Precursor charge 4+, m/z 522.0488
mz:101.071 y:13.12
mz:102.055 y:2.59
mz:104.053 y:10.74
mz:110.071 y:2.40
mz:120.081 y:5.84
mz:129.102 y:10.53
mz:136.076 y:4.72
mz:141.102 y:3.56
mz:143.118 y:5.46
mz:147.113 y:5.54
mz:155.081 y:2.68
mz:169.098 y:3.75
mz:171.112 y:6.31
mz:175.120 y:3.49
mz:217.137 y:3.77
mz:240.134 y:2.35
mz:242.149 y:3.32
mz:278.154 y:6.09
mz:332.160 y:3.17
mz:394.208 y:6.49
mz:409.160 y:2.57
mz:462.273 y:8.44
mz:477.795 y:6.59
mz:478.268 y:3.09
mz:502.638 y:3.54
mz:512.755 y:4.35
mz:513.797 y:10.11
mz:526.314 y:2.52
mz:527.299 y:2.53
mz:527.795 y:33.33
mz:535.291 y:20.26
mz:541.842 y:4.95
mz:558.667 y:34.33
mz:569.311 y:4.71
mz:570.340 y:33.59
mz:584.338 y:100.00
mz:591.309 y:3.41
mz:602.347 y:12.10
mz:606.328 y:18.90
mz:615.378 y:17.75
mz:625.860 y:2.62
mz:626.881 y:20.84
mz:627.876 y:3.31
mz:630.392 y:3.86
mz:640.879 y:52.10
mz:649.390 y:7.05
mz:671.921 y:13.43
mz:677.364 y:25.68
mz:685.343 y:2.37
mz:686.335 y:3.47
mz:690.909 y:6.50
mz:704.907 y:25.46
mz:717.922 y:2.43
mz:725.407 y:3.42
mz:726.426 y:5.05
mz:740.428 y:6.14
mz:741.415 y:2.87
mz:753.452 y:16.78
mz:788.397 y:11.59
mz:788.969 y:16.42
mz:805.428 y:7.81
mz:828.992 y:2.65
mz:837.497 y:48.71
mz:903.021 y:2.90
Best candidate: ARIPLRESMLLQAAGSIMK (98%)
PTMs: none; Chemical formula: C90H161N27O25S2; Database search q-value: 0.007; Species: Akkermansia muciniphila
Assigned peaks: b10 2+ (584.338), b11 2+ (640.879), b9 2+ (527.795), y7 (677.364), b12 2+ (704.907), y5 (535.291), y6 (606.328), Q immonium (101.071), y8-NH3 (788.397), M immonium (104.053), y1-H2O (129.102), b8 2+ (462.273), y8 (805.428), y8-H2O 2+ (394.208), b13 2+ (740.428), y2 (278.154), y1 (147.113), int(LQ) (242.149), y4 (478.268), E immonium (102.055)

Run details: The analysed material came from Akkermansia muciniphila ATCC BAA-835. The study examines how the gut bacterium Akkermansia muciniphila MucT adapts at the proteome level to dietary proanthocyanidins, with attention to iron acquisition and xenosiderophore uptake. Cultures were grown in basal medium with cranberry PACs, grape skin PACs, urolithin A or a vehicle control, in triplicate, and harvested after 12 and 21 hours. Recorded for this sample: strain: MucT (ATCC BAA-835); material: cells; medium: basal medium; treatment: vehicle control; time: 12 h. The peptides come from proteins digested with trypsin. Spectra were recorded on Orbitrap Exploris 480 using HCD fragmentation.